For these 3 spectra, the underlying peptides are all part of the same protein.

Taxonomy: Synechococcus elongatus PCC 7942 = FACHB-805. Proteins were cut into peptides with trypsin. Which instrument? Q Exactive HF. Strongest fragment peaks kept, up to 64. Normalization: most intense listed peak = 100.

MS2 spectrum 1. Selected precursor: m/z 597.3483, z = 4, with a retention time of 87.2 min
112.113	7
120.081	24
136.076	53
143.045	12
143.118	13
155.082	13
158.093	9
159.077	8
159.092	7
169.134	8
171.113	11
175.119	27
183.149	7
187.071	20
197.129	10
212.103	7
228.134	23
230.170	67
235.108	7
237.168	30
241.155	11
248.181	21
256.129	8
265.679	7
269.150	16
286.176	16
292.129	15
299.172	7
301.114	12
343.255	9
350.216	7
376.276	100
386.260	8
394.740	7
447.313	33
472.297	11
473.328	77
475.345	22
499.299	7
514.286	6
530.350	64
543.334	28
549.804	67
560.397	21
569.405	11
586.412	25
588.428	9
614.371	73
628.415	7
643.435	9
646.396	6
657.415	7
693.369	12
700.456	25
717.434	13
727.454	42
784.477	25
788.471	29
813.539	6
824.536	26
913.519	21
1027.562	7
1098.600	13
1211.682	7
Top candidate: (tmt)-IEAALGENALYAGAIGLGPK(tmt) [0.99]
Peak assignments:
112.113	7	n/a
120.081	24	n/a
136.076	53	imm(Y)
143.045	12	n/a
143.118	13	internal LG-CO
155.082	13	internal GP
158.093	9	n/a
159.077	8	internal GE-CO
159.092	7	n/a
169.134	8	n/a
171.113	11	internal LG
175.119	27	n/a
183.149	7	n/a
187.071	20	internal GE
197.129	10	n/a
212.103	7	n/a
228.134	23	internal GLG
230.170	67	whole tag
235.108	7	internal YA
237.168	30	y(2) 2+
241.155	11	n/a
248.181	21	n/a
256.129	8	n/a
265.679	7	y(3) 2+
269.150	16	n/a
286.176	16	n/a
292.129	15	internal YAG
299.172	7	internal NAL
301.114	12	internal GEN
343.255	9	b(1)
350.216	7	n/a
376.276	100	y(1)
386.260	8	n/a
394.740	7	n/a
447.313	33	n/a
472.297	11	b(2)
473.328	77	y(2)
475.345	22	n/a
499.299	7	n/a
514.286	6	n/a
530.350	64	y(3)
543.334	28	b(3)
549.804	67	n/a
560.397	21	n/a
569.405	11	n/a
586.412	25	n/a
588.428	9	n/a
614.371	73	b(4)
628.415	7	n/a
643.435	9	y(4)
646.396	6	n/a
657.415	7	n/a
693.369	12	n/a
700.456	25	y(5)
717.434	13	n/a
727.454	42	b(5)
784.477	25	b(6)
788.471	29	n/a
813.539	6	y(6)
824.536	26	n/a
913.519	21	b(7)
1027.562	7	b(8)
1098.600	13	b(9)
1211.682	7	b(10)

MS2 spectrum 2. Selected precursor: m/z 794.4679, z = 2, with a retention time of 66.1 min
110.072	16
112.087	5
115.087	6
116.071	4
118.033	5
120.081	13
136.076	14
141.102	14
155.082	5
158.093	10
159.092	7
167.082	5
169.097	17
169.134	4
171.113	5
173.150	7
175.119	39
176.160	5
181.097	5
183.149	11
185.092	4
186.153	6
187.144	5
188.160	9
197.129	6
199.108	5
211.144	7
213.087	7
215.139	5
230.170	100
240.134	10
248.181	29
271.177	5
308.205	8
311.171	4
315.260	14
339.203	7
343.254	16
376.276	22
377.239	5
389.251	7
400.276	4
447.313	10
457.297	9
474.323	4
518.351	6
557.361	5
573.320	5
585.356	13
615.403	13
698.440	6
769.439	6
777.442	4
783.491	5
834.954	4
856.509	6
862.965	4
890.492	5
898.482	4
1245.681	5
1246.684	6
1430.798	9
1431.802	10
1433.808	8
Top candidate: (tmt)-LNQIGTLTETLR [0.99]
Peak assignments:
110.072	16	n/a
112.087	5	imm(R-NH3)
115.087	6	n/a
116.071	4	n/a
118.033	5	n/a
120.081	13	n/a
136.076	14	n/a
141.102	14	n/a
155.082	5	n/a
158.093	10	y(1)-NH3
159.092	7	n/a
167.082	5	n/a
169.097	17	n/a
169.134	4	n/a
171.113	5	n/a
173.150	7	n/a
175.119	39	y(1)
176.160	5	n/a
181.097	5	n/a
183.149	11	n/a
185.092	4	n/a
186.153	6	n/a
187.144	5	n/a
188.160	9	n/a
197.129	6	n/a
199.108	5	n/a
211.144	7	n/a
213.087	7	n/a
215.139	5	n/a
230.170	100	whole tag
240.134	10	n/a
248.181	29	n/a
271.177	5	y(2)-NH3
308.205	8	n/a
311.171	4	n/a
315.260	14	a(1)
339.203	7	n/a
343.254	16	b(1)
376.276	22	n/a
377.239	5	n/a
389.251	7	y(3)
400.276	4	n/a
447.313	10	n/a
457.297	9	b(2)
474.323	4	n/a
518.351	6	n/a
557.361	5	a(3)
573.320	5	n/a
585.356	13	b(3)
615.403	13	n/a
698.440	6	b(4)
769.439	6	n/a
777.442	4	n/a
783.491	5	n/a
834.954	4	n/a
856.509	6	b(6)
862.965	4	n/a
890.492	5	y(8)
898.482	4	n/a
1245.681	5	y(11)
1246.684	6	y(11) M+1
1430.798	9	n/a
1431.802	10	n/a
1433.808	8	n/a

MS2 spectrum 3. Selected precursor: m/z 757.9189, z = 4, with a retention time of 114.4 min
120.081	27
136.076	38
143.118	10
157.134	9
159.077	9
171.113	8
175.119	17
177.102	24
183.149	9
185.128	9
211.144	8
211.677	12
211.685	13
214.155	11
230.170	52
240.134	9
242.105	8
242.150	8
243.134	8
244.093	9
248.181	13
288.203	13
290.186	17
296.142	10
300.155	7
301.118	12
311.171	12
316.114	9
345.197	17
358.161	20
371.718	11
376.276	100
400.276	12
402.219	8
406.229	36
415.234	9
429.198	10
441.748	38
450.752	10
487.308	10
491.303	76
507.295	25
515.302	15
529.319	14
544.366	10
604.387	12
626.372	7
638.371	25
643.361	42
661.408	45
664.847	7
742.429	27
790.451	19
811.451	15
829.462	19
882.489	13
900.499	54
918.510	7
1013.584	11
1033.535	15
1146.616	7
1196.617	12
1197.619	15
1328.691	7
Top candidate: (tmt)-AVENVSAIEDALIGLSALDQEGLDK(tmt) [0.99]
Peak assignments:
120.081	27	n/a
136.076	38	n/a
143.118	10	internal IG-CO
157.134	9	internal AI-CO
159.077	9	internal SA
171.113	8	internal IG
175.119	17	n/a
177.102	24	n/a
183.149	9	n/a
185.128	9	internal AI
211.144	8	n/a
211.677	12	n/a
211.685	13	n/a
214.155	11	n/a
230.170	52	whole tag
240.134	9	n/a
242.105	8	n/a
242.150	8	n/a
243.134	8	internal IE
244.093	9	internal EN
248.181	13	n/a
288.203	13	n/a
290.186	17	n/a
296.142	10	n/a
300.155	7	internal DAL
301.118	12	n/a
311.171	12	n/a
316.114	9	internal EDA
345.197	17	n/a
358.161	20	internal IED
371.718	11	n/a
376.276	100	y(1)
400.276	12	b(2)
402.219	8	n/a
406.229	36	n/a
415.234	9	n/a
429.198	10	internal AIED
441.748	38	n/a
450.752	10	y(6)-H2O 2+
487.308	10	n/a
491.303	76	y(2)
507.295	25	n/a
515.302	15	n/a
529.319	14	b(3)
544.366	10	n/a
604.387	12	y(3)
626.372	7	n/a
638.371	25	n/a
643.361	42	b(4)
661.408	45	y(4)
664.847	7	n/a
742.429	27	b(5)
790.451	19	y(5)
811.451	15	b(6)-H2O
829.462	19	b(6)
882.489	13	b(7)-H2O
900.499	54	b(7)
918.510	7	y(6)
1013.584	11	b(8)
1033.535	15	y(7)
1146.616	7	y(8)
1196.617	12	n/a
1197.619	15	n/a
1328.691	7	b(11)

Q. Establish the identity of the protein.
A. Enolase (eno, Q31QJ8).

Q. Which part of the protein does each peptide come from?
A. AVENVSAIEDALIGLSALDQEGLDK (72-96), LNQIGTLTETLR (340-351), IEAALGENALYAGAIGLGPK (409-428).

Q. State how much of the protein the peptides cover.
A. 57 out of 430 residues (13%).